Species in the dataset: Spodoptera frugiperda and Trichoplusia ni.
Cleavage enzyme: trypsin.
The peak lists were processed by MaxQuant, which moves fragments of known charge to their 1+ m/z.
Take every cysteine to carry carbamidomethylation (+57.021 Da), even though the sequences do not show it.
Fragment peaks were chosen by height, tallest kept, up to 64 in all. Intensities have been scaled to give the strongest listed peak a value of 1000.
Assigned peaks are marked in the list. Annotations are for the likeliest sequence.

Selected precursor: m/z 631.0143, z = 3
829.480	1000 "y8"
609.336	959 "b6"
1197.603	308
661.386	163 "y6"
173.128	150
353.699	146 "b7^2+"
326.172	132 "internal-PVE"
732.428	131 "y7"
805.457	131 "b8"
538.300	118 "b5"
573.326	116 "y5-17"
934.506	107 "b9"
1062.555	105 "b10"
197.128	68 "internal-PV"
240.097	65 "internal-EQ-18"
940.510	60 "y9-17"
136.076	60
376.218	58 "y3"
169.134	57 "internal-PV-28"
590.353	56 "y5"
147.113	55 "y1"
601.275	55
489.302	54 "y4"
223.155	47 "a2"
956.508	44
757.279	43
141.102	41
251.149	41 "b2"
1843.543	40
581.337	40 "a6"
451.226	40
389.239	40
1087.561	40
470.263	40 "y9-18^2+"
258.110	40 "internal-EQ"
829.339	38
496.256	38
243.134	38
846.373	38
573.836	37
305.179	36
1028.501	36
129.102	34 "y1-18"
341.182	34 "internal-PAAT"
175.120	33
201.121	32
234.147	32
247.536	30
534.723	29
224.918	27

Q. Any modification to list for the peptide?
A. No reportable modification.

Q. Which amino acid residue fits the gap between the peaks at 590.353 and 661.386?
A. Taking the difference yields 71.033, in agreement with alanine (A), residue mass 71.037.

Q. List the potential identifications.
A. HISSLAPVEQPAATIQTK (confidence 99%)

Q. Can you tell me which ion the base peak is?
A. The signal at m/z 829.480 corresponds to y8, namely the last 8 residues (PAATIQTK), charge 1+.